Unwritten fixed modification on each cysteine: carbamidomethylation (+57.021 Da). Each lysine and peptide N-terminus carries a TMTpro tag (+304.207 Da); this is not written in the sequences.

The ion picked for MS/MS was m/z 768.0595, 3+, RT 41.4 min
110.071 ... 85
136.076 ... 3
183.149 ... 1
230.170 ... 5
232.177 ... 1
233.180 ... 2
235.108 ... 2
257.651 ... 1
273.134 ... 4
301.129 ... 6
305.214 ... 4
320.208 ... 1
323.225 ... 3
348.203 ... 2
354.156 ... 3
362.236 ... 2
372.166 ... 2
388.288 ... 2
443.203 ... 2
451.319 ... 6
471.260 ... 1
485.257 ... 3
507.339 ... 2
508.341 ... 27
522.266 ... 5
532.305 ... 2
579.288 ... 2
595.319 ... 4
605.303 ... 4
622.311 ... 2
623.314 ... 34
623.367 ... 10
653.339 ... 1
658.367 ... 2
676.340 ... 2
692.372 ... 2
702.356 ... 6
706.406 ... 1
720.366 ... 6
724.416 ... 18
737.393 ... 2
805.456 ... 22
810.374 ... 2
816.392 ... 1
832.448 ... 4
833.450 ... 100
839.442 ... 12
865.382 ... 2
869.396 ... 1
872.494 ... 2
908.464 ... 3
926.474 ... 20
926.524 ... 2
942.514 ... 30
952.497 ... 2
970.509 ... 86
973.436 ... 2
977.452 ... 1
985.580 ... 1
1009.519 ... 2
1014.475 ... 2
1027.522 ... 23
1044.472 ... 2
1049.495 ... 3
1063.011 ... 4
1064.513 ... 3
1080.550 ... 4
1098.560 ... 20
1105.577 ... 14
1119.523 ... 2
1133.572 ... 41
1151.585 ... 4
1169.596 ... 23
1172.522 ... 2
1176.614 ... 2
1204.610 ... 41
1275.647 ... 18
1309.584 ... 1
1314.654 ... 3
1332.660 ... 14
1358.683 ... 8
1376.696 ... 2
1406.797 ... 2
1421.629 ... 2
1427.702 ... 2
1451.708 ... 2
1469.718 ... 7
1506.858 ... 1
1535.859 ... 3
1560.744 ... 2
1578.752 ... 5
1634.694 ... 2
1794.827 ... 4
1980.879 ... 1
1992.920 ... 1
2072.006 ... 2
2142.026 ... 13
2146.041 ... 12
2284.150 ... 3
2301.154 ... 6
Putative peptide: GCTPLHYAATSDTDGK 99%
Elemental formula: C86[13C]14H158N22[15N]4O33S | Theoretical neutral mass: 2301.1556 Da | Explained intensity: 86% | Bond coverage: 15 of 15 | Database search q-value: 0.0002 | Residues whose order the peaks leave open: none
Peak identities:
- 110.071: imm. H
- 136.076: imm. Y
- 235.108: int(YA)
- 273.134: int(HY-CO)
- 301.129: int(HY)
- 305.214: intact tag
- 348.203: int(PLH)
- 362.236: b1+
- 372.166: int(HYA)
- 443.203: int(HYAA)
- 451.319: y1+
- 508.341: y2+
- 522.266: b2+
- 595.319: a3+
- 605.303: b3-H2O+
- 623.314: b3+
- 623.367: y3+
- 653.339: int(PLHYAA)
- 692.372: a4+
- 702.356: b4-H2O+
- 706.406: y4-H2O+
- 720.366: b4+
- 724.416: y4+
- 805.456: a5+
- 833.450: b5+
- 839.442: y5+
- 908.464: y6-H2O+
- 926.474: y6+
- 942.514: a6+
- 952.497: b6-H2O+
- 970.509: b6+
- 1009.519: y7-H2O+
- 1027.522: y7+
- 1080.550: y8-H2O+
- 1098.560: y8+
- 1105.577: a7+
- 1133.572: b7+
- 1151.585: y9-H2O+
- 1169.596: y9+
- 1176.614: a8+
- 1204.610: b8+
- 1275.647: b9+
- 1314.654: y10-H2O+
- 1332.660: y10+
- 1358.683: b10-H2O+
- 1376.696: b10+
- 1451.708: y11-H2O+
- 1469.718: y11+
- 1560.744: b12-H2O+
- 1578.752: b12+
- 1794.827: b14+

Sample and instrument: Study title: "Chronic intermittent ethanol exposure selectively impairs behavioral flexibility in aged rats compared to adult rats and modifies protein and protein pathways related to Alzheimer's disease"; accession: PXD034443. The material is from Rattus norvegicus. Proteins were proteolysed with trypsin. Source instrument: Q Exactive HF.